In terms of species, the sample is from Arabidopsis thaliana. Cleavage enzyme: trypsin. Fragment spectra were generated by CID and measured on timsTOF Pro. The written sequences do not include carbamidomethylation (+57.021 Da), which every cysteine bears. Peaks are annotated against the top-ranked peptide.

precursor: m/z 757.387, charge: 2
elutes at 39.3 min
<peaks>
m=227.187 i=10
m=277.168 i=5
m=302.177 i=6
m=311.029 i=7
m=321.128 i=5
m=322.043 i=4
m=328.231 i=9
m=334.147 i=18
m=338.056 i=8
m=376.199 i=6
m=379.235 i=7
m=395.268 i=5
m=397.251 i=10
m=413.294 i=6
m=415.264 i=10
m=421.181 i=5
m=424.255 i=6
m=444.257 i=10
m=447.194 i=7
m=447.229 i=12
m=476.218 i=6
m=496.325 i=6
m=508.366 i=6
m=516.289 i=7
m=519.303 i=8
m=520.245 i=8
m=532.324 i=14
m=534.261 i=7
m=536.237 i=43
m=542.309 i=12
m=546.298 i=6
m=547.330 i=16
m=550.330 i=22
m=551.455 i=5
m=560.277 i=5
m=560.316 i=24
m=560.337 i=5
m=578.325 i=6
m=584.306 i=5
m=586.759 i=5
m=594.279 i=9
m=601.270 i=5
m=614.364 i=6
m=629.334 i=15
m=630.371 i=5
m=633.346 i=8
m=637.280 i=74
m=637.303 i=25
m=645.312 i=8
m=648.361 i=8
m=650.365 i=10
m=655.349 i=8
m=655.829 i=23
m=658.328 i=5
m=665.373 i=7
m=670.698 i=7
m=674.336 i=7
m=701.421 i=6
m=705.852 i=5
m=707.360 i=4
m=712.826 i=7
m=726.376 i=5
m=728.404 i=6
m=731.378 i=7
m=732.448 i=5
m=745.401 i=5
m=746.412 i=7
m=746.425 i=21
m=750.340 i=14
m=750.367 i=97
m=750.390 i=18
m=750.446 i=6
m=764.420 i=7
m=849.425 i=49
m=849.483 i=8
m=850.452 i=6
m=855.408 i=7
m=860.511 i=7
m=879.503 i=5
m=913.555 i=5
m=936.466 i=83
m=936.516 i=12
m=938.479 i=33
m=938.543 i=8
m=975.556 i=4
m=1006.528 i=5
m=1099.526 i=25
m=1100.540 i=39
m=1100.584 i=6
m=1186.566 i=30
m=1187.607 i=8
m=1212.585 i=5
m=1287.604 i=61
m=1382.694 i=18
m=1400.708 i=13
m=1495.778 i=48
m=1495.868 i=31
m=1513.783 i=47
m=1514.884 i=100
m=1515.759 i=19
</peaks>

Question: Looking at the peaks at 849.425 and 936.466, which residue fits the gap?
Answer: Measured gap 87.041 versus residue mass 87.032: a match to serine (S).

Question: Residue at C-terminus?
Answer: R, that is, arginine.

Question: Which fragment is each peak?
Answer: 376.199 y3; 536.237 y4; 637.280 y5; 750.367 y6; 849.425 y7; 936.466 y8; 1099.526 y9; 1186.566 y10; 1287.604 y11; 1400.708 y12; 328.231 b3; 415.264 b4; 578.325 b5; 764.420 b7; 1382.694 y12-H2O; 397.251 b4-H2O; 560.316 b5-H2O; 746.412 b7-H2O; 550.330 a5; 1513.783 precursor; 302.177 int. LTS

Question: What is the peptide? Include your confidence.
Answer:
* LLTSYSVLTCSNR 0.99